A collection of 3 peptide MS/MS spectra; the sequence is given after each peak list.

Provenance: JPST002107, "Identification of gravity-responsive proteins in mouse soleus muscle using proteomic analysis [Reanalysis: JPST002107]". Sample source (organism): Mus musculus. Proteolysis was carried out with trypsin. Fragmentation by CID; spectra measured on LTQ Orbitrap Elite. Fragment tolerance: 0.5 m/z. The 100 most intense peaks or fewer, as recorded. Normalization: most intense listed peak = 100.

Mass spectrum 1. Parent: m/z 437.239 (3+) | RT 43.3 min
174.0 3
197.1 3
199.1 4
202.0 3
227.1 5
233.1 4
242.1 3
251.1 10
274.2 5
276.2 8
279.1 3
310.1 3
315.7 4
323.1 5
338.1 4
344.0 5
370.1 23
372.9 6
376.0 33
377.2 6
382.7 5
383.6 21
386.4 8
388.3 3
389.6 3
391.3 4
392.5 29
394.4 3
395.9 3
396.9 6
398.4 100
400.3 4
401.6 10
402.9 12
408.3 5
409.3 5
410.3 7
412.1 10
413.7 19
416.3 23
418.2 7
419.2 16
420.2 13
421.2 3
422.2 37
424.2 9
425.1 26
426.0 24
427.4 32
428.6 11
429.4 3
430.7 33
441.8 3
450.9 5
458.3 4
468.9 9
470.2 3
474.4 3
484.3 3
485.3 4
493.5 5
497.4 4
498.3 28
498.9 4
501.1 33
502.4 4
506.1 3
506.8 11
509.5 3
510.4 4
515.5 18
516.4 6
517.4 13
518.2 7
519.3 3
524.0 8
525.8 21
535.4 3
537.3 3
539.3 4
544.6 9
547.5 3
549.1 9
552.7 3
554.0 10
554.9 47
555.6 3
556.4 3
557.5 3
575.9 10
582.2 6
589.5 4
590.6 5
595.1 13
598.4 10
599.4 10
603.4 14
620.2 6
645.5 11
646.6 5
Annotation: 310.1 = y2, 498.3 = y8 2+, 554.9 = y9 2+, 598.4 = y10 2+, 202.0 = b2, 501.1 = b9 2+
Sequence: NSLIESDLKYK - 90%
Monoisotopic mass: 1308.6925 Da
Protein: Nebulin (Neb, A0A571BF58)
Neutral mass: 1308.695 Da

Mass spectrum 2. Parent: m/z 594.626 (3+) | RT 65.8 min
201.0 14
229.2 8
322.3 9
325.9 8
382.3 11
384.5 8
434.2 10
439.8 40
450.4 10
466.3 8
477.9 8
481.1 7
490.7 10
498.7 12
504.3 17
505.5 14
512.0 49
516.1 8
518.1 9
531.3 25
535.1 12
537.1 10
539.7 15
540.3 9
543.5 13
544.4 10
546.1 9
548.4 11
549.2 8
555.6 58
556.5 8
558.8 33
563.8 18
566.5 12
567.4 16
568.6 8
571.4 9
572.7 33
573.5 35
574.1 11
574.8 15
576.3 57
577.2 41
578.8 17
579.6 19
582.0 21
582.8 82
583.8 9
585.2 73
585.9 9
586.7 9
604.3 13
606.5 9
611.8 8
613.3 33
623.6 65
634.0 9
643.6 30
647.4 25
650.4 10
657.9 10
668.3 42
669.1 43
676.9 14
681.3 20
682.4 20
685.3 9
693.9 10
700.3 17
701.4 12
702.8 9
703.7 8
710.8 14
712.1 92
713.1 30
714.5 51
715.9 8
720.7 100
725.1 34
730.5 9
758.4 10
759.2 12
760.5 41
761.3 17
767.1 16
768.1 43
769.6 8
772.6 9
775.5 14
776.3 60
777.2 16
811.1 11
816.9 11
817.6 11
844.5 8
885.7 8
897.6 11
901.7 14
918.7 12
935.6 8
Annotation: 613.3 = y4, 700.3 = y5, 669.1 = b6, 768.1 = b7, 384.5 = b7 2+, 477.9 = b9 2+, 585.2 = b11 2+, 481.1 = b4-H2O, 576.3 = b11-H2O 2+
Sequence: C[Carbamidomethyl]PIQGLVEGQSYQFR - 90%
Monoisotopic mass: 1780.8567 Da
Protein: Myomesin-3 (Myom3, A2ABU4)
Neutral mass: 1780.856 Da

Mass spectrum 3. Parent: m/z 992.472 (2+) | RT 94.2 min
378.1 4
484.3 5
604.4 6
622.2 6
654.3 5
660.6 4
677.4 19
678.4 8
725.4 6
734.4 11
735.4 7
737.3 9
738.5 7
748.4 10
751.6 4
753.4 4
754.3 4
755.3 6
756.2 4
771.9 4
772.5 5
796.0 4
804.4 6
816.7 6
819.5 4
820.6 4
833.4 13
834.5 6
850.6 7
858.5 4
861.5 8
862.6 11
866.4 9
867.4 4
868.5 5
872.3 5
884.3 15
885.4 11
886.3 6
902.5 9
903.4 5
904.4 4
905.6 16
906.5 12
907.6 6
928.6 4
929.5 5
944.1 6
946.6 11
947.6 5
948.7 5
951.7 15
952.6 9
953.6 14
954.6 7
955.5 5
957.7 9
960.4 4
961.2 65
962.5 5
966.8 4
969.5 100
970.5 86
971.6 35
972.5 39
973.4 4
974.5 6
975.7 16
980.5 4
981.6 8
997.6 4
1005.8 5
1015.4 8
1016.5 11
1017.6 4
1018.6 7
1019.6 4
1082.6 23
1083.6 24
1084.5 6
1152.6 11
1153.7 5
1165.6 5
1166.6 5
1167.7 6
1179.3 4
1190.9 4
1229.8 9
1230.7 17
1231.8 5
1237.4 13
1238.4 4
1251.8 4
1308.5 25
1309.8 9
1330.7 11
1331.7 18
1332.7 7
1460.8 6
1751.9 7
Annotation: 484.3 = y4, 725.4 = y6, 969.5 = y8, 1082.6 = y9, 1229.8 = y10, 1330.7 = y11, 861.5 = y14 2+, 378.1 = b3, 654.3 = b5, 755.3 = b6, 902.5 = b7, 1015.4 = b8, 737.3 = b6-H2O, 884.3 = b7-H2O, 997.6 = b8-H2O, 903.4 = b7 M+1
Sequence: MMDFETFLPM[Oxidation]LQHISK - 99%
Monoisotopic mass: 1982.9304 Da
Protein: Myosin light chain 3 (Myl3, P09542)
Neutral mass: 1982.929 Da